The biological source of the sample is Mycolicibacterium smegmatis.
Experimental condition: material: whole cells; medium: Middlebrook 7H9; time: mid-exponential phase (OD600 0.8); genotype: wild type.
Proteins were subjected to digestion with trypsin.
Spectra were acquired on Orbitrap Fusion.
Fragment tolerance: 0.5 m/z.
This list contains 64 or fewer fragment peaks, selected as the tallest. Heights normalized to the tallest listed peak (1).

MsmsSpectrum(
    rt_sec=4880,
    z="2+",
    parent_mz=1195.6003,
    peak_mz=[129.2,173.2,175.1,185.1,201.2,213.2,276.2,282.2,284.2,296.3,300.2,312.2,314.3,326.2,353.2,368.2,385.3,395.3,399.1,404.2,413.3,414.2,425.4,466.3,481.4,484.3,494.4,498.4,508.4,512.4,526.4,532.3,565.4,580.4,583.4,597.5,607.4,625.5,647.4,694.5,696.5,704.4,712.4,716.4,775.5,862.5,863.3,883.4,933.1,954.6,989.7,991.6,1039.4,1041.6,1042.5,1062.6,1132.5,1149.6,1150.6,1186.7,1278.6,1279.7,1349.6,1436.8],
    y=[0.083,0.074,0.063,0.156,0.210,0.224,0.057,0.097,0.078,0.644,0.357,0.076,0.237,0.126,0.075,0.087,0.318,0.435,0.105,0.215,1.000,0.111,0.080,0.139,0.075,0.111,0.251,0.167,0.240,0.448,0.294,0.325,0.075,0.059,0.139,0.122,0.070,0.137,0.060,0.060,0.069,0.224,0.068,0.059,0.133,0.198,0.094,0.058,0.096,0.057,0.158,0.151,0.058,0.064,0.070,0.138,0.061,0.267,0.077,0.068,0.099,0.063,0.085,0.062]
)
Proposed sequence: ISLVLVAEESAESAESAGDKGAEK, near certain, 99%
Elemental formula: C100H168N26O41; Monoisotopic mass: 2389.1860 Da; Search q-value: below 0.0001; Source protein: Polyribonucleotide nucleotidyltransferase (pnp, A0QVQ5); Residues: 727-750; Protein's organism: Mycolicibacterium smegmatis
Ion assignments: 129.2: y1-H2O; 173.2: a2; 201.2: b2; 276.2: y2; 296.3: b3-H2O; 314.3: b3; 385.3: a4; 395.3: b4-H2O; 404.2: y4; 413.3: b4; 414.2: b4 M+1; 498.4: a5; 508.4: b5-H2O; 526.4: b5; 532.3: y5; 597.5: a6; 607.4: b6-H2O; 625.5: b6; 647.4: y6; 696.5: b7; 704.4: y7; 775.5: y8; 862.5: y9; 863.3: y9 M+1; 883.4: y18++; 933.1: y19++; 954.6: b9; 989.7: y20++; 991.6: y10; 1041.6: b10; 1062.6: y11; 1149.6: y12; 1150.6: y12 M+1; 1186.7: parent-H2O++; 1278.6: y13; 1279.7: y13 M+1; 1349.6: y14; 1436.8: y15